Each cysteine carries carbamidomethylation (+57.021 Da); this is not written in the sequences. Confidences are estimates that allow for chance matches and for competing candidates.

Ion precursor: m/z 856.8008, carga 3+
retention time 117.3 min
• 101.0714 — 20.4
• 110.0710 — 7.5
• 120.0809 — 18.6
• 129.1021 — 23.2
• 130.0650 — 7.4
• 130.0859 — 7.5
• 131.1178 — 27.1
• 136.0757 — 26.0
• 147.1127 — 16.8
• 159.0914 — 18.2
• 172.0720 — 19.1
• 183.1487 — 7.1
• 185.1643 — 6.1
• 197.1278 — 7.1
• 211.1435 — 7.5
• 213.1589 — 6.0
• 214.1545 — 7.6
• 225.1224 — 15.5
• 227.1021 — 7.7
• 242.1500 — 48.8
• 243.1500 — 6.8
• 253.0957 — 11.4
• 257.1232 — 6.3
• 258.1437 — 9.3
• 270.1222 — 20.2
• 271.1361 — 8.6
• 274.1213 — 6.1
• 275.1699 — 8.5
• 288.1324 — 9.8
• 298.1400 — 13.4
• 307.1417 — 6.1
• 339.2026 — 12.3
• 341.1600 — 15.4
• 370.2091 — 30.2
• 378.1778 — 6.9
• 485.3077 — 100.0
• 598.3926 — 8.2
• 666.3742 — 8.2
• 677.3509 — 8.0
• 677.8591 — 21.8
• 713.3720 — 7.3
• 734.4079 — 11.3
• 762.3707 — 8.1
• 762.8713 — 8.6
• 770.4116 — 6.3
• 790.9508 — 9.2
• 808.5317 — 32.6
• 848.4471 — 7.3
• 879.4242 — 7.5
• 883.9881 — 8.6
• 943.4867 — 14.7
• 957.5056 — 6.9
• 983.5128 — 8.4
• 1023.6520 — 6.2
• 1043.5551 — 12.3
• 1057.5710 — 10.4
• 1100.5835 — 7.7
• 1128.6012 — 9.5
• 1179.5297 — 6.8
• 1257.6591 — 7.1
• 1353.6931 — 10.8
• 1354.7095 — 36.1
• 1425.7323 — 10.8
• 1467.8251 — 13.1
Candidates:
#1 LQQLTAM[+15.9949]WLSDNQSKPLIPLQK: 99%
Calculated monoisotopic mass: 2567.3781 Da
Precursor mass error: +0.9 ppm
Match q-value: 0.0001
Protein: Erbin (Erbin, Q80TH2)
Position in protein: 390-411
Organism: Mus musculus
Measured neutral mass: 2567.381 Da
Order not shown by the fragments: L1-Q2, T5-A6, S10-Q13, S14-K15, P16-L17, P19-L20
Fragment assignments: [(101.07, "Imm-Q"), (129.10, "y1-H2O"), (130.09, "y1-NH3"), (147.11, "y1"), (159.09, "Imm-W"), (183.15, "int PL-CO"), (211.14, "int PL"), (214.15, "a2"), (225.12, "b2-NH3"), (242.15, "b2"), (257.12, "int QQ"), (258.14, "y2-NH3"), (275.17, "y2"), (339.20, "int PLQ"), (370.21, "b3"), (485.31, "y4"), (598.39, "y5"), (734.41, "y13^2"), (790.95, "y14^2"), (808.53, "y7"), (883.99, "y15^2"), (957.51, "y16^2"), (1023.65, "y9"), (1043.56, "y18^2"), (1467.83, "y13")]

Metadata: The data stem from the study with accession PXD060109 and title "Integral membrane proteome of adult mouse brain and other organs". Sample: Mus musculus. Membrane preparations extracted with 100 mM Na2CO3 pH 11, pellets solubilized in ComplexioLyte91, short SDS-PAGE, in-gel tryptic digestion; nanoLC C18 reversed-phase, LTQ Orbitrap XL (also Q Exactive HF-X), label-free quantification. Conditions of this sample: genotype: wild type; material: spleen; extract: integral membrane fraction (carbonate-extracted); time: adult. The digestion used trypsin.